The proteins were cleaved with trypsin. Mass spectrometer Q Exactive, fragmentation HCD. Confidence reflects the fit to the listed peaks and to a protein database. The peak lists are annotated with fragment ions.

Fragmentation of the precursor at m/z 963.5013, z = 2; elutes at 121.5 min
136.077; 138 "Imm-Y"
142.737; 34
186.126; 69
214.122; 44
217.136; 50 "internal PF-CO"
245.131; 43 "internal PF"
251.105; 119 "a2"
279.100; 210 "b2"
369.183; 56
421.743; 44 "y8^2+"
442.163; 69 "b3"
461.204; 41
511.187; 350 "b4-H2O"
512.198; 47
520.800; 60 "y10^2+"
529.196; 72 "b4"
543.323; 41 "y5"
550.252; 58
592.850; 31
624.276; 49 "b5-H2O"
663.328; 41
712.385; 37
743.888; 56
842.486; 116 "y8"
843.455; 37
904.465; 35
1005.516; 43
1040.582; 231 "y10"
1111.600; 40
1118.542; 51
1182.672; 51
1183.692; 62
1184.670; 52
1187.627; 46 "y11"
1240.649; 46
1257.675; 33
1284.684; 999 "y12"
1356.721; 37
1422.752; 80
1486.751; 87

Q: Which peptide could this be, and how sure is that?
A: DYYSIPFPTPTTPLTGR [99%]

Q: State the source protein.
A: Ubiquitin-associated protein 2-like (UBAP2L, Q14157), residues 833 to 849.

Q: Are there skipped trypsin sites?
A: Missed sites: 0.

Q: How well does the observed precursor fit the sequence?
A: m/z (calc) = 963.4858; error = +16.1 ppm.

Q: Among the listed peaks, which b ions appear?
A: b2, b3 and b4.